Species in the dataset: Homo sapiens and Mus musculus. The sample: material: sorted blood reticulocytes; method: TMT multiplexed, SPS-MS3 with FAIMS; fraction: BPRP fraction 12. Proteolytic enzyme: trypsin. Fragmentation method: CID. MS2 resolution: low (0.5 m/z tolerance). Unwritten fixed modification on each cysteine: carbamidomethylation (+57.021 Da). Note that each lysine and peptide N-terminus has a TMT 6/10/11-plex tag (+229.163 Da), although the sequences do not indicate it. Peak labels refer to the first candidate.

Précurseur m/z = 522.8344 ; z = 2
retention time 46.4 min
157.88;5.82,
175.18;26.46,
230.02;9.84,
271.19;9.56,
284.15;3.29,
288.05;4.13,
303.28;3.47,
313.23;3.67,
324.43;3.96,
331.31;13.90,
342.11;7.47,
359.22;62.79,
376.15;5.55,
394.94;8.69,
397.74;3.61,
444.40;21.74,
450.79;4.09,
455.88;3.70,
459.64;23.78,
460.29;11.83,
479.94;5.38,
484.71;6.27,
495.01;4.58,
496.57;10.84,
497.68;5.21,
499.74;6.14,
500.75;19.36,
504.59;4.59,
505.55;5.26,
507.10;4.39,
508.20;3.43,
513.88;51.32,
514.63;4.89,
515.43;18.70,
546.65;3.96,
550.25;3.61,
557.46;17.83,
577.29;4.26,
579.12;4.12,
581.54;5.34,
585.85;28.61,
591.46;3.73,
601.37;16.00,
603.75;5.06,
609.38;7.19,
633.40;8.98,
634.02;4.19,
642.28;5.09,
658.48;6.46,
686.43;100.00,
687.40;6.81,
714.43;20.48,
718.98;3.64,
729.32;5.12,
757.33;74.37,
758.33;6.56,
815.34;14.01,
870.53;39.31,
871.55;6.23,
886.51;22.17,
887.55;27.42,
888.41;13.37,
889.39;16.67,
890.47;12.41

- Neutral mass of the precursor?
  1043.654 Da, calculated as (m/z − 1.00728) × 2.

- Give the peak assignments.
  - b4, 686.43
- b5, 757.33
- y3, 359.22
- precursor-H2O²⁺, 513.88
- b6, 870.53
- y1, 175.18
- b2, 444.40
- y6, 714.43
- b3, 557.46
- y5, 601.37
- b1, 331.31
- y2-NH3, 271.19
- b4+i, 687.40
- b5+i, 758.33
- a4, 658.48
- b6+i, 871.55
- a1, 303.28

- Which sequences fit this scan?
  TIIEALR
Certainty: good
Lower-ranked matches: none found

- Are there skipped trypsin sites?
  There are none.

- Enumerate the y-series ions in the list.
  y1, y3, y5 and y6.